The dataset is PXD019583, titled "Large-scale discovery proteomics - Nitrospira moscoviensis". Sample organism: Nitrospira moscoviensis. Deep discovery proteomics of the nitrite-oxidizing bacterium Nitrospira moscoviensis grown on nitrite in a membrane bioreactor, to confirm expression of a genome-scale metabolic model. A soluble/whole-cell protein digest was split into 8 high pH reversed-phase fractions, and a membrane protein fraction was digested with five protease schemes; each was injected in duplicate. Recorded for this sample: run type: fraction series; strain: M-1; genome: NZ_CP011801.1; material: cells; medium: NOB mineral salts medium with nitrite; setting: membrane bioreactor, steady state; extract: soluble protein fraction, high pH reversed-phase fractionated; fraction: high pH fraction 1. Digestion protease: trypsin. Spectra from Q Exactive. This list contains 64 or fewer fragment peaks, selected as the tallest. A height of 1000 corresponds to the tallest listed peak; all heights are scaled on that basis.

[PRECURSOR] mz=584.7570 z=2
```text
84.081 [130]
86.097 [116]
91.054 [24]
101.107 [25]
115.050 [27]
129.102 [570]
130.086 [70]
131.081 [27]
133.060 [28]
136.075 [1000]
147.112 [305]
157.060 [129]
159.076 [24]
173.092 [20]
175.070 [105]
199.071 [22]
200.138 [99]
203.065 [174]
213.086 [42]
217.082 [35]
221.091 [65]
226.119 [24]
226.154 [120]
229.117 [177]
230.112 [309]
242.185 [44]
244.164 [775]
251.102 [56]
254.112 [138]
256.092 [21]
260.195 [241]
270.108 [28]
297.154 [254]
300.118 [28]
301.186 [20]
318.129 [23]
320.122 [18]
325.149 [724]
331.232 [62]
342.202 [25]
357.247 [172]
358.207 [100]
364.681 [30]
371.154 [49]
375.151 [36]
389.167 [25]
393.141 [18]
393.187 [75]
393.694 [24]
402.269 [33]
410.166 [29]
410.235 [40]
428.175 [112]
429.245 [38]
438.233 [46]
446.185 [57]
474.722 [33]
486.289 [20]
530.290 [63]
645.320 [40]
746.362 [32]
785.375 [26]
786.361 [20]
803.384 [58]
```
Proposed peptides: {"SDYGTDTAKPN": "99%"}
Formula: C48H73N13O21
Calculated monoisotopic mass: 1167.5044 Da
Error: -4.2 ppm
Backbone bonds with an ion: 9 of 10
Organism: Nitrospira moscoviensis
Order not fixed by the main ion series: S1-D2
Assigned peaks:
```text
84.081 [130] "imm K-NH3"
86.097 [116] "unknown"
91.054 [24] "unknown"
101.107 [25] "imm K"
115.050 [27] "y1-H2O"
129.102 [570] "unknown"
130.086 [70] "unknown"
131.081 [27] "unknown"
133.060 [28] "y1"
136.075 [1000] "imm Y"
147.112 [305] "unknown"
157.060 [129] "unknown"
159.076 [24] "unknown"
173.092 [20] "unknown"
175.070 [105] "a2"
199.071 [22] "unknown"
200.138 [99] "unknown"
203.065 [174] "b2"
213.086 [42] "y2-NH3"
217.082 [35] "unknown"
221.091 [65] "unknown"
226.119 [24] "unknown"
226.154 [120] "unknown"
229.117 [177] "unknown"
230.112 [309] "y2"
242.185 [44] "unknown"
244.164 [775] "unknown"
251.102 [56] "unknown"
254.112 [138] "unknown"
256.092 [21] "unknown"
260.195 [241] "unknown"
270.108 [28] "unknown"
297.154 [254] "unknown"
300.118 [28] "TDT-H2O internal"
301.186 [20] "TAK internal"
318.129 [23] "TDT internal"
320.122 [18] "unknown"
325.149 [724] "unknown"
331.232 [62] "unknown"
342.202 [25] "unknown"
357.247 [172] "unknown"
358.207 [100] "y3"
364.681 [30] "y7-H2O++"
371.154 [49] "unknown"
375.151 [36] "GTDT internal"
389.167 [25] "TDTA internal"
393.141 [18] "unknown"
393.187 [75] "y8-H2O++"
393.694 [24] "unknown"
402.269 [33] "unknown"
410.166 [29] "unknown"
410.235 [40] "unknown"
428.175 [112] "unknown"
429.245 [38] "y4"
438.233 [46] "unknown"
446.185 [57] "unknown"
474.722 [33] "y9-H2O++"
486.289 [20] "unknown"
530.290 [63] "y5"
645.320 [40] "y6"
746.362 [32] "y7"
785.375 [26] "y8-H2O"
786.361 [20] "y8-NH3"
803.384 [58] "y8"
```